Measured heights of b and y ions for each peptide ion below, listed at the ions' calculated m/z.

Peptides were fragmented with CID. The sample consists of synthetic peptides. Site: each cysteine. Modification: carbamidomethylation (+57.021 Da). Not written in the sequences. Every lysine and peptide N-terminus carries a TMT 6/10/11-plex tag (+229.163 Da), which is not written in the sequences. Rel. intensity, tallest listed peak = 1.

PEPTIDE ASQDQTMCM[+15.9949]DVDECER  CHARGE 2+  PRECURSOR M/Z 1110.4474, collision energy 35
```
464.192   0.11 [y3]
593.235   0.78 [y4]
631.325   1.00 [b4]
708.262   0.11 [y5]
759.383   0.11 [b5]
807.330   0.78 [y6]
860.431   0.22 [b6]
991.472   0.22 [b7]
1069.392   0.78 [y8]
1151.502   0.11 [b8]
1413.565   0.33 [b10]
1589.570   0.22 [y12]
1627.660   0.33 [b12]
```

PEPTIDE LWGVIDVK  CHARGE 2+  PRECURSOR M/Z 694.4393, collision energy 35
```
343.254   0.25 [b1]
376.276   0.20 [y1]
475.344   1.00 [y2]
529.334   0.18 [b2]
586.355   0.14 [b3]
590.371   0.18 [y3]
685.423   0.31 [b4]
703.455   0.16 [y4]
798.508   0.14 [b5]
802.524   0.07 [y5]
859.545   0.34 [y6]
913.534   0.96 [b6]
1012.603   0.12 [b7]
1045.624   0.47 [y7]
```

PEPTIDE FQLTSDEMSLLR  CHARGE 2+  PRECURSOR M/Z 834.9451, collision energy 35
```
288.203   0.01 [y2]
377.239   0.25 [b1]
401.287   0.03 [y3]
488.319   0.04 [y4]
505.297   0.37 [b2]
526.258   0.03 [y9²⁺]
618.381   0.26 [b3]
619.360   0.43 [y5]
719.429   0.19 [b4]
748.402   1.00 [y6]
806.461   0.14 [b5]
863.429   0.07 [y7]
921.488   0.93 [b6]
950.461   0.18 [y8]
1050.531   0.33 [b7]
1051.509   0.50 [y9]
1164.593   0.28 [y10]
1181.571   0.07 [b8]
1268.603   0.12 [b9]
1292.651   0.21 [y11]
1381.687   0.08 [b10]
1494.771   0.14 [b11]
```

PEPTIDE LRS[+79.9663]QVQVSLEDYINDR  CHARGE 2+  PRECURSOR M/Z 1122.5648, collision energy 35
```
343.254   0.01 [b1]
404.189   0.02 [y3]
499.355   0.09 [b2]
517.273   0.04 [y4]
604.323   0.02 [b8²⁺]
612.299   0.01 [y10²⁺]
676.328   0.02 [y11²⁺]
680.336   1.00 [y5]
725.862   0.02 [y12²⁺]
782.900   0.01 [b11²⁺]
794.412   0.03 [b4]
795.363   0.20 [y6]
864.432   0.03 [b12²⁺]
873.391   0.01 [y14²⁺]
893.481   0.07 [b5]
924.406   0.09 [y7]
951.441   0.05 [y15²⁺]
977.995   0.04 [b14²⁺]
1021.539   0.09 [b6]
1035.509   0.20 [b15²⁺]
1037.490   0.08 [y8]
1124.522   0.02 [y9]
1207.640   0.02 [b8]
1223.590   0.10 [y10]
1320.724   0.02 [b9]
1351.649   0.11 [y11]
1449.766   0.09 [b10]
1450.717   0.14 [y12]
1564.793   0.24 [b11]
1578.776   0.02 [y13]
1727.857   0.01 [b12]
1745.774   0.02 [y14]
1954.984   0.03 [b14]
```

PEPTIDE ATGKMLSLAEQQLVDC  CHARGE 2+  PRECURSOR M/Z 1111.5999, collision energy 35
```
630.891   0.05 [b8²⁺]
634.286   0.02 [y5]
666.410   0.04 [b9²⁺]
730.931   0.12 [b10²⁺]
762.345   0.01 [y6]
794.960   0.11 [b11²⁺]
816.534   0.03 [b4]
858.990   0.49 [b12²⁺]
915.532   0.84 [b13²⁺]
947.575   0.05 [b5]
962.425   0.01 [y8]
965.066   0.64 [b14²⁺]
1022.579   1.00 [b15²⁺]
1060.659   0.11 [b6]
1075.509   0.01 [y9]
1147.691   0.05 [b7]
1260.775   0.09 [b8]
1331.812   0.10 [b9]
1460.855   0.11 [b10]
1588.913   0.06 [b11]
1716.972   0.02 [b12]
```

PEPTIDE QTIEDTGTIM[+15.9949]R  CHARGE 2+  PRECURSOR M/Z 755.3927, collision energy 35
```
358.229   0.08 [b1]
694.355   0.58 [y6]
701.403   0.33 [b4]
816.430   1.00 [b5]
```

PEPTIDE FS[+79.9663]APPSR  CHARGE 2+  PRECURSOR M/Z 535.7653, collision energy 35
```
175.119   0.08 [y1]
347.650   0.01 [y6²⁺]
359.204   0.06 [y3]
377.239   0.17 [b1]
456.257   1.00 [y4]
527.294   0.81 [y5]
544.237   0.10 [b2]
615.274   0.21 [b3]
694.292   0.05 [y6]
712.327   0.02 [b4]
809.380   0.01 [b5]
896.412   0.04 [b6]
```

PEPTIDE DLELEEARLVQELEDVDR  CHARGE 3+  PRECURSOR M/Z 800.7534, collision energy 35
```
345.197   0.08 [b1]
389.214   0.24 [y3]
458.281   0.05 [b2]
504.241   0.10 [y4]
551.772   0.01 [y9²⁺]
587.324   0.16 [b3]
593.319   0.09 [b8²⁺]
608.314   0.05 [y10²⁺]
633.284   0.04 [y5]
649.861   0.09 [b9²⁺]
686.365   0.03 [y11²⁺]
699.396   0.07 [b10²⁺]
700.408   0.11 [b4]
721.884   0.47 [y12²⁺]
746.368   0.10 [y6]
763.425   0.09 [b11²⁺]
786.405   0.32 [y13²⁺]
827.946   0.24 [b12²⁺]
829.450   0.21 [b5]
850.926   0.02 [y14²⁺]
875.411   0.05 [y7]
884.488   0.13 [b13²⁺]
907.468   0.17 [y15²⁺]
949.009   0.14 [b14²⁺]
958.493   0.34 [b6]
971.989   0.06 [y16²⁺]
1003.469   0.05 [y8]
1006.523   1.00 [b15²⁺]
1028.531   0.15 [y17²⁺]
1029.530   0.08 [b7]
1056.057   0.07 [b16²⁺]
1102.537   0.05 [y9]
1113.571   0.71 [b17²⁺]
1215.622   0.04 [y10]
1397.784   0.02 [b10]
1442.760   0.02 [y12]
```

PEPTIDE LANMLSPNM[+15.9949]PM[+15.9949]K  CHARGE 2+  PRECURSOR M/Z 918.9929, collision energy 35
```
343.254   0.12 [b1]
376.276   0.18 [y1]
414.291   0.12 [b2]
528.334   0.18 [b3]
620.364   0.24 [y3]
659.375   0.35 [b4]
772.459   0.76 [b5]
859.491   1.00 [b6]
978.495   0.47 [y6]
1065.527   0.35 [y7]
1070.587   0.12 [b8]
1178.611   0.12 [y8]
1217.622   0.24 [b9]
1309.652   0.06 [y9]
1461.710   0.06 [b11]
```

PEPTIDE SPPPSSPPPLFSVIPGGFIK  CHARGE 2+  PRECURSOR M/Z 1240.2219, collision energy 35
```
376.276   0.02 [y1]
489.360   0.01 [y2]
693.450   0.01 [y4]
695.393   0.01 [b5]
750.471   0.01 [y5]
782.425   0.08 [b6]
800.987   0.02 [y13²⁺]
847.524   0.35 [y6]
849.513   0.13 [y14²⁺]
960.608   0.06 [y7]
985.072   0.04 [y17²⁺]
1033.598   0.07 [y18²⁺]
1059.676   0.02 [y8]
1073.583   0.04 [b9]
1082.124   1.00 [y19²⁺]
1146.708   0.04 [y9]
1186.667   0.01 [b10]
1293.777   0.02 [y10]
1333.735   0.01 [b11]
1503.914   0.02 [y12]
1519.836   0.03 [b13]
1600.966   0.04 [y13]
1632.920   0.09 [b14]
1698.019   0.18 [y14]
1785.051   0.01 [y15]
1969.136   0.01 [y17]
```

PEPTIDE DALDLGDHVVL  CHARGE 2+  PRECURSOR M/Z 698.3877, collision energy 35
```
467.298   0.01 [y4]
526.293   0.03 [y10²⁺]
529.318   0.01 [b3]
533.772   0.93 [b8²⁺]
583.306   1.00 [b9²⁺]
632.840   0.91 [b10²⁺]
644.345   0.17 [b4]
752.430   0.06 [y7]
757.429   0.02 [b5]
814.451   0.02 [b6]
929.478   0.19 [b7]
1066.537   0.02 [b8]
```

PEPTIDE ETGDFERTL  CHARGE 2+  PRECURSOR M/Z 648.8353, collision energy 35
```
233.150   0.01 [y2]
359.213   0.08 [b1]
389.251   0.12 [y3]
390.698   0.03 [y6²⁺]
460.260   0.06 [b2]
469.733   0.01 [y8²⁺]
517.282   0.06 [b3]
518.293   0.14 [y4]
532.764   0.42 [b7²⁺]
583.288   0.45 [b8²⁺]
632.309   1.00 [b4]
665.362   0.62 [y5]
779.377   0.09 [b5]
780.389   0.06 [y6]
837.410   0.04 [y7]
908.420   0.21 [b6]
938.458   0.10 [y8]
```

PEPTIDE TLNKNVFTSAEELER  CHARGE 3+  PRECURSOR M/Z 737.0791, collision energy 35
```
304.162   0.08 [y2]
331.218   0.12 [b1]
417.246   0.29 [y3]
444.302   0.18 [b2]
458.305   0.20 [b4²⁺]
515.326   0.88 [b5²⁺]
546.288   0.33 [y4]
558.345   0.08 [b3]
564.861   1.00 [b6²⁺]
590.796   0.41 [y10²⁺]
638.395   0.75 [b7²⁺]
647.817   0.06 [y11²⁺]
675.331   0.14 [y5]
688.919   0.41 [b8²⁺]
746.368   0.10 [y6]
767.953   0.14 [b10²⁺]
826.446   0.10 [y12²⁺]
833.400   1.00 [y7]
883.468   0.29 [y13²⁺]
896.996   0.73 [b12²⁺]
915.603   0.04 [b4]
934.448   0.39 [y8]
940.010   0.22 [y14²⁺]
953.538   0.16 [b13²⁺]
1018.059   0.59 [b14²⁺]
1081.516   0.51 [y9]
1128.714   0.04 [b6]
1180.584   0.10 [y10]
1275.782   0.02 [b7]
1294.627   0.10 [y11]
1879.012   0.02 [y14]
```